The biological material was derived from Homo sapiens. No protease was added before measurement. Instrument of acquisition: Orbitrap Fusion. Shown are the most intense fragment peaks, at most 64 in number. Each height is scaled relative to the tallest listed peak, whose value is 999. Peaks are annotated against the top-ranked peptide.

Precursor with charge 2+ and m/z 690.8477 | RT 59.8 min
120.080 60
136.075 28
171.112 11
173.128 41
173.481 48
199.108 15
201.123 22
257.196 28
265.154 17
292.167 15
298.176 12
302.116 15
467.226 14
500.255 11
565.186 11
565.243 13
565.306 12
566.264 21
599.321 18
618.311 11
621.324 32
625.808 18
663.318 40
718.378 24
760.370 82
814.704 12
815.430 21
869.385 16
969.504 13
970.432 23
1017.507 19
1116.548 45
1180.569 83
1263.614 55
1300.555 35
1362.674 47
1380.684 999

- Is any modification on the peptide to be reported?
  Yes, this peptide has oxidation on M10.

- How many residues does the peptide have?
  12 residues in total.

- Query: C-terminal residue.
  V, that is, valine.

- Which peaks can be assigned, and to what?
  265.154,y2 +FV
566.264,y5 +PGM(ox)
663.318,y6 +P
760.370,y7 +P
1017.507,y9 +KE
1180.569,y10 +Y
201.123,b2 +SI
621.324,b5 +YKE
718.378,b6 +P
815.430,b7 +P
969.504,b9 +PG
1116.548,b10 +M(ox)
1263.614,b11 +F
599.321,y6-CH4SO
500.255,y9-H2O++
173.128,a2
1380.684,prec
292.167,int(PPP)
302.116,int(PGM(ox))
120.080,imm(F)
136.075,imm(Y)

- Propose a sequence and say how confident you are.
  SIYKEPPPGM(ox)FV
Match probability: 0.99

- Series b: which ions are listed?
  b2, b5, b6, b7, b9, b10 and b11.

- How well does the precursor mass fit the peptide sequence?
  The calculated m/z is 690.8470, so the error is +1.0 ppm.

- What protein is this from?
  Ubiquitin-conjugating enzyme E2 Z (UBE2Z, Q9H832), residues 110 to 121.

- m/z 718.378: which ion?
  Assignment for m/z 718.378: b6, i.e. the first 6 residues (SIYKEP), charge 1+.